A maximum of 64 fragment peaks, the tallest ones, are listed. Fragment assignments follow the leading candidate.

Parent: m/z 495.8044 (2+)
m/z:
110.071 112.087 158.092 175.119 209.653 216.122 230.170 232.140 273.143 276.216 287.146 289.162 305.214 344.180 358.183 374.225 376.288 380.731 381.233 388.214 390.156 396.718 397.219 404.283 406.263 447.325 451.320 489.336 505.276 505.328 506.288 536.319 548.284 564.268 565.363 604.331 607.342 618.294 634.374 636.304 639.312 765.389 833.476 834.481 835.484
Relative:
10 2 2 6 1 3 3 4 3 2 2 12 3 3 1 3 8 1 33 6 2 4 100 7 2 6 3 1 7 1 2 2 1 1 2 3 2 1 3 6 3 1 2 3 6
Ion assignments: y1 175.12; y2 232.14; intact tag 305.21; y1-NH3 158.09; immonium R-NH3 112.09; b2 489.34
Potential peptides:
* (tmtpro)-IAQAAGR (weak, 55%)

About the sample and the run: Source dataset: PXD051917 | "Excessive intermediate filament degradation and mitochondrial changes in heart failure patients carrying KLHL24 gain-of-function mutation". Sample from Homo sapiens. For digestion, trypsin was used. Run on Orbitrap Exploris 480, fragmented with HCD.